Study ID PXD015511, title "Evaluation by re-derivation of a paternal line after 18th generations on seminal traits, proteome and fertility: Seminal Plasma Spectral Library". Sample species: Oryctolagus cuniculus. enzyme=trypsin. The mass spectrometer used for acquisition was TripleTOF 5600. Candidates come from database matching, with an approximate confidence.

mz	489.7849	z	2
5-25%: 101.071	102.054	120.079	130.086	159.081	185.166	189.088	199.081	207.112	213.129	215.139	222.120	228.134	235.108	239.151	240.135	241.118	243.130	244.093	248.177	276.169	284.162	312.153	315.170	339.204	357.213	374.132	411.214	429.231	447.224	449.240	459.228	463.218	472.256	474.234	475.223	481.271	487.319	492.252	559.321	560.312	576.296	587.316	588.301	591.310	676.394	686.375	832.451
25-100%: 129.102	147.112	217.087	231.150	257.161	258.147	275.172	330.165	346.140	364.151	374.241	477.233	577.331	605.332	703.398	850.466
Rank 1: KFSEIVQK [0.99]
Mods: none
Elemental formula: C45H75N11O13
Monoisotopic mass: 977.5546 Da
Precursor error: +0.7 ppm
Matched peaks: 101.071 -> Imm-Q, 102.054 -> Imm-E, 120.079 -> Imm-F, 129.102 -> y1-H2O, 130.086 -> y1-NH3, 147.112 -> y1, 207.112 -> int(FS-CO), 228.134 -> int(VQ), 235.108 -> int(FS), 248.177 -> a2, 257.161 -> y2-H2O, 258.147 -> y2-NH3, 275.172 -> y2, 276.169 -> b2, 312.153 -> int(SEI-H2O), 330.165 -> int(SEI), 346.140 -> int(FSE-H2O), 357.213 -> y3-NH3, 364.151 -> int(FSE), 374.241 -> y3, 429.231 -> int(SEIV), 474.234 -> b4-H2O, 475.223 -> b4-NH3, 477.233 -> int(FSEI), 481.271 -> precursor-NH3^2+, 487.319 -> y4, 492.252 -> b4, 577.331 -> a5, 587.316 -> b5-H2O, 588.301 -> b5-NH3, 605.332 -> b5, 686.375 -> b6-H2O, 703.398 -> y6, 832.451 -> b7, 850.466 -> y7